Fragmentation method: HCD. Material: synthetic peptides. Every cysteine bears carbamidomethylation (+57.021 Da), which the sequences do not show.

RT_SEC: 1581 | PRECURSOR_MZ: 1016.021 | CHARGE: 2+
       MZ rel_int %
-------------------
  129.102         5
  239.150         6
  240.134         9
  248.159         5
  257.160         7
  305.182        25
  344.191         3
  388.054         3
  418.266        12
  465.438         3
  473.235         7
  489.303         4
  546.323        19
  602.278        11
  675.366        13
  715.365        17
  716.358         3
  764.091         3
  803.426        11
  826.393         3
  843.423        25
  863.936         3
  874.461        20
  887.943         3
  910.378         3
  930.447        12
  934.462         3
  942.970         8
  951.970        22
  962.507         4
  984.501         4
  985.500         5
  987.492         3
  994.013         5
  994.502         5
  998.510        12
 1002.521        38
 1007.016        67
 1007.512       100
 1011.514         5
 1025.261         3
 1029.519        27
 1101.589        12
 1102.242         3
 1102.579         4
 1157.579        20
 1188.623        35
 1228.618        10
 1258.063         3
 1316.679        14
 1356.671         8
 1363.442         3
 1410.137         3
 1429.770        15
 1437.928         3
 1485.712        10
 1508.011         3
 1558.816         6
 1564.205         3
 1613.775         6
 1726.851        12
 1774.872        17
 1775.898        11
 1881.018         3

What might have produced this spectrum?
KQSEELQSVQAQEGALGTK
Match confidence: very high

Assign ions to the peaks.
{"129.102": "y(1)-H2O", "239.150": "b(2)-H2O", "240.134": "b(2)-NH3", "248.159": "y(2)", "257.160": "b(2)", "305.182": "y(3)", "344.191": "b(3)", "418.266": "y(4)", "473.235": "b(4)", "489.303": "y(5)", "546.323": "y(6)", "602.278": "b(5)", "675.366": "y(7)", "715.365": "b(6)", "803.426": "y(8)", "826.393": "b(7)-NH3", "843.423": "b(7)", "863.936": "b(16)++", "874.461": "y(9)", "887.943": "y(17)++", "930.447": "b(8)", "934.462": "b(18)-NH3++", "942.970": "b(18)++", "951.970": "y(18)++", "984.501": "y(10)-H2O", "985.500": "y(10)-NH3", "1002.521": "y(10)", "1007.016": "precursor-H2O++", "1007.512": "precursor-NH3++", "1011.514": "b(9)-H2O", "1029.519": "b(9)", "1101.589": "y(11)", "1157.579": "b(10)", "1188.623": "y(12)", "1228.618": "b(11)", "1316.679": "y(13)", "1356.671": "b(12)", "1429.770": "y(14)", "1485.712": "b(13)", "1558.816": "y(15)", "1613.775": "b(15)", "1726.851": "b(16)", "1774.872": "y(17)"}

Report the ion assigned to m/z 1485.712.
The ion b(13) gives the peak at m/z 1485.712; it corresponds to the first 13 residues (KQSEELQSVQAQE), charge 1+.

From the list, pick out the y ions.
y2, y3, y4, y5, y6, y7, y8, y9, y10, y11, y12, y13, y14, y15, y17 and y18.

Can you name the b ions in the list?
b2, b3, b4, b5, b6, b7, b8, b9, b10, b11, b12, b13, b15, b16 and b18.

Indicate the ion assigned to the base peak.
Peak at m/z 1007.512, assigned precursor-NH3++: the whole peptide after loss of ammonia.